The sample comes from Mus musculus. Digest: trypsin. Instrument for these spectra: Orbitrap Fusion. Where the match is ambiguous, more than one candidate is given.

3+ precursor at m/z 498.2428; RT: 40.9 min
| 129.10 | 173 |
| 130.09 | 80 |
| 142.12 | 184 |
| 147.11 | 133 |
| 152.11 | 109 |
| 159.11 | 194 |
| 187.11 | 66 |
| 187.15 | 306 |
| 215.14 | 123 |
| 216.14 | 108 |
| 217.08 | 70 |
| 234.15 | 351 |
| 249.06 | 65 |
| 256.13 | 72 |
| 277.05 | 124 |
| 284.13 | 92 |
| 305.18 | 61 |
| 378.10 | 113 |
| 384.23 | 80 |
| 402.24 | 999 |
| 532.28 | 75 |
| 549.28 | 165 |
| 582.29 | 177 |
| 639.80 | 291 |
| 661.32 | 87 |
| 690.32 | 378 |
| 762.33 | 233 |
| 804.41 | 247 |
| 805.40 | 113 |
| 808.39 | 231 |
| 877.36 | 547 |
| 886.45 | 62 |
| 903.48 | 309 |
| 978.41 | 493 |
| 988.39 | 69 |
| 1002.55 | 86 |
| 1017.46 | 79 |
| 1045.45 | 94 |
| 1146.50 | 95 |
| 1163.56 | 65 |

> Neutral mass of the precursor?
From (m/z − 1.00728) × 3 we get 1491.707 Da.

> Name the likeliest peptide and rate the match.
LTDC(cm)VVMRDPASK - very strong, 99%

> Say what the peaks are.
| m/z | ion |
|---|---|
| 402.24 | y4 |
| 690.32 | y12^2+ |
| 234.15 | y2 |
| 903.48 | y8 |
| 187.15 | a2 |
| 639.80 | y11^2+ |
| 804.41 | y7 |
| 582.29 | y10^2+ |
| 129.10 | y1-18 |
| 147.11 | y1 |
| 277.05 | internal DC(cm) |
| 215.14 | b2 |
| 378.10 | internal TDC(cm) |
| 216.14 | y2-18 |
| 284.13 | internal DPA |
| 1002.55 | y9 |
| 384.23 | y4-18 |
| 130.09 | y1-17 |
| 256.13 | internal PAS |
| 217.08 | internal TD |
| 1163.56 | y10 |
| 249.06 | internal DC(cm)-28 |
| 886.45 | y8-17 |
| 305.18 | y3 |

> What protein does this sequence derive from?
Heterogeneous nuclear ribonucleoproteins A2/B1 (Hnrnpa2b1, O88569), residues 47 to 59.